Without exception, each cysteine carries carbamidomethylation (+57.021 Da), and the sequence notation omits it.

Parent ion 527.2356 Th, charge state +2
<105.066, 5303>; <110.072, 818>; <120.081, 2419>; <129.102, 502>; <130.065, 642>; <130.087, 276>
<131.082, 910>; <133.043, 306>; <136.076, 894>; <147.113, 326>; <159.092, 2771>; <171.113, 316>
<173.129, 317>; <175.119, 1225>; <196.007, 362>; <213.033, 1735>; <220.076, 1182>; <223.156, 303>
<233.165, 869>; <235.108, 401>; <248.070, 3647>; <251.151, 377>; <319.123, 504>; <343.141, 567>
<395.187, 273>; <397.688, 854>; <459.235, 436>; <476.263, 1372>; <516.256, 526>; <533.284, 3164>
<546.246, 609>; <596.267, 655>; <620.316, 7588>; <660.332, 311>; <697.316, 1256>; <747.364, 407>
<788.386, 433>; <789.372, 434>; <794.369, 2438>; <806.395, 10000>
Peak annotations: 175.119 -> y1; 476.263 -> y4; 533.284 -> y5; 620.316 -> y6; 806.395 -> y7; 248.070 -> b2; 459.235 -> y4-NH3; 516.256 -> y5-NH3; 788.386 -> y7-H2O; 789.372 -> y7-NH3; 395.187 -> y7-NH3(2+); 220.076 -> a2; 120.081 -> imm. F; 133.043 -> imm. C(cam); 159.092 -> imm. W
Likeliest peptide: SCWSGPGFR
Chance of being right: 0.99
Modifications: only the fixed ones; Formula: C46H64N14O13S; Monoisotopic mass: 1052.4498 Da; Mass error: +6.5 ppm; Cleavages seen: 5 of 8; Taxon: Homo sapiens; Neutral mass: 1052.457 Da

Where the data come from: Species: Homo sapiens. Spectra were acquired by HCD fragmentation.